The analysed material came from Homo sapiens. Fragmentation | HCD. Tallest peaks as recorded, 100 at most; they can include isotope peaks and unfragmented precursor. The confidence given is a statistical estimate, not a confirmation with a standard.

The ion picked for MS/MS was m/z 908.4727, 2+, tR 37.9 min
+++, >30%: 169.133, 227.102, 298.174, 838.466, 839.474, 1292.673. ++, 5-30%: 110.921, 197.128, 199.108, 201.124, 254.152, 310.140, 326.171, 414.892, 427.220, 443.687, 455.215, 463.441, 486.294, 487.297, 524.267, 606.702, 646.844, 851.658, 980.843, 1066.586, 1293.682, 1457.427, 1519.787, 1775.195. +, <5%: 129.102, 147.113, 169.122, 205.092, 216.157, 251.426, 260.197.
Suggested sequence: PVTPEPEVEPPSAPELK
P(correct): 99%
Elemental formula: C82H130N18O28
Theoretical neutral mass: 1814.9302 Da
Error: +0.4 ppm
Share of listed intensity explained: 84%
From protein: Thioredoxin domain-containing protein 5 (TXNDC5, Q8NBS9)
Protein positions: 172-188
Taxon: Homo sapiens
Peak identities:
838.466 y8
227.102 int PE
169.133 a2
839.474 y8 isotope
298.174 b3
1292.673 y12
197.128 b2
486.294 y4
1293.682 y12 isotope
199.108 int TP
1066.586 y10
326.171 int PEV
455.215 int EPEV
646.844 y12²⁺
524.267 b5
487.297 y4 isotope
427.220 int VTPE
201.124 int VT
260.197 y2
129.102 y1-H2O
147.113 y1